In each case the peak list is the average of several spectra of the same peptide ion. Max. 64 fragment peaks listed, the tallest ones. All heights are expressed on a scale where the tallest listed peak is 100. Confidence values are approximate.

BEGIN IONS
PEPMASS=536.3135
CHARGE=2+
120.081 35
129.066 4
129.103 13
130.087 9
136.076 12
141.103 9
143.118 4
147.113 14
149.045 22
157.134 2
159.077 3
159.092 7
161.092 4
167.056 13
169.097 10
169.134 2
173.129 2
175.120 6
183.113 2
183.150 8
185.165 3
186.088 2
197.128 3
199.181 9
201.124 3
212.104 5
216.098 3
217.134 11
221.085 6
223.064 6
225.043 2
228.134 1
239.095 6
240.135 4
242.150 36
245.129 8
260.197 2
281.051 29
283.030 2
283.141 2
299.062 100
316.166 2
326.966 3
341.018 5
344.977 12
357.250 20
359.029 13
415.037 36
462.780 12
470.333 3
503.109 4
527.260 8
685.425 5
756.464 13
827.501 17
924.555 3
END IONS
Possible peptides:
1) FPAASQLPLK (prob. 0.99)
Molecular formula: C51H82N12O13
Calculated mass: 1070.6124 Da
Intensity explained: 30%
Bonds covered: 8 of 9
Source protein: Mechanosensing system component YbdG (ybdG, P0AAT4)
Order not fixed by the main ion series: S5-Q6
Peak assignments: immonium F = 120.081; y1-H2O = 129.103; y1-NH3 = 130.087; y1 = 147.113; a2 = 217.134; int PAA = 240.135; b2 = 245.129; y2 = 260.197; b3 = 316.166; y3 = 357.250; y9(2+) = 462.780; y4 = 470.333; y6 = 685.425; y7 = 756.464; y8 = 827.501; y9 = 924.555

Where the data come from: Species: Escherichia coli. Precursors were fragmented using HCD.